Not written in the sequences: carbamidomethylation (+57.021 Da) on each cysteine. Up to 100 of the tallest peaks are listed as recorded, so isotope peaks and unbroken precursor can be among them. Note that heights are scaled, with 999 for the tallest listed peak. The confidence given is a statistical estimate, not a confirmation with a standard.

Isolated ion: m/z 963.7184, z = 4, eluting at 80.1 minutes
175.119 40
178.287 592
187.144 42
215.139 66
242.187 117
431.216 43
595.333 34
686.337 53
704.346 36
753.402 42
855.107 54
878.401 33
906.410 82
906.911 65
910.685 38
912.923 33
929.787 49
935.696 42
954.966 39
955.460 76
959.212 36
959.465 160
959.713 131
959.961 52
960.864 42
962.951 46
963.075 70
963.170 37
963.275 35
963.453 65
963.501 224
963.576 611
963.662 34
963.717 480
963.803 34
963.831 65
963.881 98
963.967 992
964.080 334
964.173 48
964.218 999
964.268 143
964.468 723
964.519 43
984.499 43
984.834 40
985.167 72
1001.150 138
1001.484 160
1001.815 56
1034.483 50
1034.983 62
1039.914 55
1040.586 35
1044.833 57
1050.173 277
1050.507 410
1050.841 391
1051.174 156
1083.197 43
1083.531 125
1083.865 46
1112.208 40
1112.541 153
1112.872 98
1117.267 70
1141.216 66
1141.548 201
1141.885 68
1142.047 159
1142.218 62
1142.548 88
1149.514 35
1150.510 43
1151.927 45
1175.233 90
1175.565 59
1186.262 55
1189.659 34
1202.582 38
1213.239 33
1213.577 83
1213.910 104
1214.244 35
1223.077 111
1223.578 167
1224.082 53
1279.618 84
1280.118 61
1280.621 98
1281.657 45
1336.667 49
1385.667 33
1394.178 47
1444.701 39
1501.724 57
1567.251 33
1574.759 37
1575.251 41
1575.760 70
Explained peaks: 175.12 y1 | 906.41 y17 2+ | 1034.48 y19 2+ | 1141.55 y21 2+ | 1223.08 y22 2+ | 1279.62 y23 2+ | 1001.15 y27 3+ | 1574.76 y28 2+ | 1050.17 y28 3+ | 1083.20 y29 3+ | 1112.21 y30 3+ | 1141.22 y31 3+ | 1213.24 y33 3+ | 215.14 b2 | 431.22 b4 | 704.35 b7 | 686.34 b7-H2O | 1336.67 b25-NH3 2+ | 187.14 a2 | 959.21 precursor-H2O 4+ | 959.47 precursor-NH3 4+ | 963.72 precursor 4+ | 906.91 y17 2+ iso1 | 959.71 precursor-NH3 4+ iso1 | 959.96 precursor-NH3 4+ iso2 | 1001.48 y27 3+ iso1 | 1001.82 y27 3+ iso2 | 1034.98 y19 2+ iso1 | 1050.51 y28 3+ iso1 | 1050.84 y28 3+ iso2 | 1051.17 y28 3+ iso3 | 1083.53 y29 3+ iso1 | 1083.87 y29 3+ iso2 | 1112.54 y30 3+ iso1 | 1112.87 y30 3+ iso2 | 1142.05 y21 2+ iso1 | 1142.55 y21 2+ iso2 | 1213.58 y33 3+ iso1 | 1213.91 y33 3+ iso2 | 1214.24 y33 3+ iso3 | 1223.58 y22 2+ iso1 | 1224.08 y22 2+ iso2 | 1280.12 y23 2+ iso1 | 1280.62 y23 2+ iso2 | 1575.25 y28 2+ iso1 | 1575.76 y28 2+ iso2
Match: ITDTSSVFNTDLLYTIE(me)LGHGLNVAECMAHSAMAR - 85%
Theoretical neutral mass: 3850.8328 Da; Explained intensity: 42%; Cleavages seen: 12 of 34; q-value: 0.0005; Protein match: Fumarate reductase flavoprotein subunit (frdA, P00363); Taxon: Escherichia coli; Observed mass: 3850.844 Da; Order not fixed by the main ion series: I1-T2, D3-T4, N9-L12, T15-I16, E17-L18, G19-A34

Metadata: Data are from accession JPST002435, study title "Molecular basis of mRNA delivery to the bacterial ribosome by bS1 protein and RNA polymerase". Sample species: Escherichia coli. Sample details: fraction: peptide SEC fraction 5. Proteolysis: trypsin. The measurements used Orbitrap Fusion Lumos as the mass spectrometer and HCD for fragmentation.